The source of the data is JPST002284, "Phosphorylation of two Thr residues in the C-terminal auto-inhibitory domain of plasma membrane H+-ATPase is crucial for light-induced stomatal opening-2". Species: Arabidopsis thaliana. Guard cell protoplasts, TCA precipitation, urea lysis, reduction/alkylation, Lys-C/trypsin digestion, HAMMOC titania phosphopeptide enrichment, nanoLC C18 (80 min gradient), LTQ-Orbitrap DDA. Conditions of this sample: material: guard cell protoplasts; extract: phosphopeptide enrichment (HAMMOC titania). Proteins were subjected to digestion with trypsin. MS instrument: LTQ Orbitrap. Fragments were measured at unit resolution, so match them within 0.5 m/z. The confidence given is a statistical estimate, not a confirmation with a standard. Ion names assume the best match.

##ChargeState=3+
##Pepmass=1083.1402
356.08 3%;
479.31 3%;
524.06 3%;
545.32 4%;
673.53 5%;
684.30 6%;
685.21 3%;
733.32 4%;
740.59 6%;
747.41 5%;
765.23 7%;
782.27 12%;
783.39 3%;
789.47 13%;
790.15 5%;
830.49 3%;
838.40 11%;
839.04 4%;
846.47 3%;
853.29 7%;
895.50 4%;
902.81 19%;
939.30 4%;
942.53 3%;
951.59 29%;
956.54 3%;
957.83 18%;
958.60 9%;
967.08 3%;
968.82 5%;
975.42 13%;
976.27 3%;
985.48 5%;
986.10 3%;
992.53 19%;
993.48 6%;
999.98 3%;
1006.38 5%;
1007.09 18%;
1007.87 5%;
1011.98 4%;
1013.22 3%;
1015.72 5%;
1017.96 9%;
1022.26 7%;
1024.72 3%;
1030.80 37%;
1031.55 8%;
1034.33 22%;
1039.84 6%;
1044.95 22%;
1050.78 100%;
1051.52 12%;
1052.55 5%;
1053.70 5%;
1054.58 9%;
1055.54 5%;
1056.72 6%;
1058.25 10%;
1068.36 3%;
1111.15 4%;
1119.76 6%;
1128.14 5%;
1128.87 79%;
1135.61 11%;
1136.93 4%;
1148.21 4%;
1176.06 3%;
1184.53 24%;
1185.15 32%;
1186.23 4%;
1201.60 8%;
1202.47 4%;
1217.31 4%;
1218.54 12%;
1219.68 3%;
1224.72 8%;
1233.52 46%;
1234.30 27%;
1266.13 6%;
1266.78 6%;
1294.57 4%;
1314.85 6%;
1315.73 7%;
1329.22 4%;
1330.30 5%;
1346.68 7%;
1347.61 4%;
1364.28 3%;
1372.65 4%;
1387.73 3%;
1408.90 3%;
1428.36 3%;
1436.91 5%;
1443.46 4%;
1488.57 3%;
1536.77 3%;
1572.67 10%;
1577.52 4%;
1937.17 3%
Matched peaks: y_4 (545.32); y_8 (1054.58); y_11^2 +S[Phospho]ED (733.32); y_13^2 +PL (838.40); y_14^2 +E (902.81); y_15^2 +P (951.59); y_18^2 +PEQ (1128.87); y_19^2 +L (1185.15); y_20^2 +P (1233.52); y_25^3 (1034.33); b_6 (782.27); b_8 +PL (992.53); b_10 +PE (1218.54); b_11 +Q (1346.68); b_13 +PE (1572.67); y_8-H3PO4 (956.54); y_11-H3PO4^2 (684.30); y_13-H3PO4^2 (789.47); y_20-H3PO4^2 (1184.53); y_21-H3PO4^2 (1266.13); y_23-H3PO4^2 (1387.73); b_10-NH3 (1201.60); b_16^2 or b_8-NH3 (975.42); b_17-H2O^2 or y_17-H3PO4^2 (1030.80); precursor-H3PO4^3 (1050.78); b_6 isotope (783.39); b_8 isotope (993.48); y_8 isotope (1055.54); b_10-NH3 isotope (1202.47); b_10 isotope (1219.68); b_11 isotope (1347.61)
Likeliest peptide: FVEENYPLPEQPEPLS[Phospho]EDDS[Phospho]VKELQR
P(correct): 0.99
Mods: phosphorylation on S16 and phosphorylation on S20
Theoretical neutral mass: 3246.4047 Da
Error: -1.8 ppm
Bond coverage: 11 of 25
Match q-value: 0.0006
Observed mass: 3246.399 Da